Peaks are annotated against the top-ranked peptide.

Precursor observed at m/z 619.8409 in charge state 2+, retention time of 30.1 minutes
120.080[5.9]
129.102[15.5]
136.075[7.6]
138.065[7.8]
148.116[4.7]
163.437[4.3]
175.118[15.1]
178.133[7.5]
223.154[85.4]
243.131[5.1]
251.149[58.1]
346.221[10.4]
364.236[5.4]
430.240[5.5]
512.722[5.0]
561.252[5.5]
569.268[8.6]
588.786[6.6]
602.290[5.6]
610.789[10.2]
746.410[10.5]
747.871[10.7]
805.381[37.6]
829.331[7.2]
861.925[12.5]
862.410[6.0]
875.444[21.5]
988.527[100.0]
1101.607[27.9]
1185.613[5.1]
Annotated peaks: 175.118 is y1 | 746.410 is y6 | 875.444 is y7 | 988.527 is y8 | 1101.607 is y9 | 251.149 is b2 | 364.236 is b3 | 346.221 is b3-H2O | 223.154 is a2 | 243.131 is internal LE
Best candidate: HILEVETIER (0.99)
Modified residues: none
Elemental formula: C54H91N15O18
Calculated mass: 1237.6667 Da
Error: +0.5 ppm
Intensity explained: 65%
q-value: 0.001
From protein: Uncharacterized protein C06E1.9 (C06E1.9, P34304)
Species: Caenorhabditis elegans
Order taken from the database: V5-E9

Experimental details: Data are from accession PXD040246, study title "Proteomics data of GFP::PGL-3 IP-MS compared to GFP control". Species sampled: Caenorhabditis elegans. The sample: material: embryos; treatment: heat stress (26 °C); extract: GFP-Trap immunoprecipitation. Digestion was done with trypsin. MS/MS on Orbitrap Exploris 480, fragmentation by HCD.